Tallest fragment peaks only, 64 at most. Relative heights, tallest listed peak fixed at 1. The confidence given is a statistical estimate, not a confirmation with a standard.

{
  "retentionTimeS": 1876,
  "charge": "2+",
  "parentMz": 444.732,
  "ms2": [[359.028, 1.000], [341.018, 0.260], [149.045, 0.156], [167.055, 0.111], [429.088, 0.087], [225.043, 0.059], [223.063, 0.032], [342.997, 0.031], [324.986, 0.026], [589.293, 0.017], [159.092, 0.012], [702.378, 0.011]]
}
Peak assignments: 589.293 is y(5) | 702.378 is y(6) +L | 159.092 is imm(W)
Call: WLGDELR, 90%
PTMs: none
Explained intensity: 2%
Bonds covered: 2 of 6
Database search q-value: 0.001
Precursor neutral mass: 887.449 Da

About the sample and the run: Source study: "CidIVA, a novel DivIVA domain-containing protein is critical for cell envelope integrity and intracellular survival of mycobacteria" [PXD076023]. Recorded for this sample: organism: Mycobacterium smegmatis; material: cell lysate immunoprecipitate; treatment: anti-FLAG pull-down; time: 12 h growth. The enzyme used for digestion was trypsin. Data were collected with HCD fragmentation on orbitrap.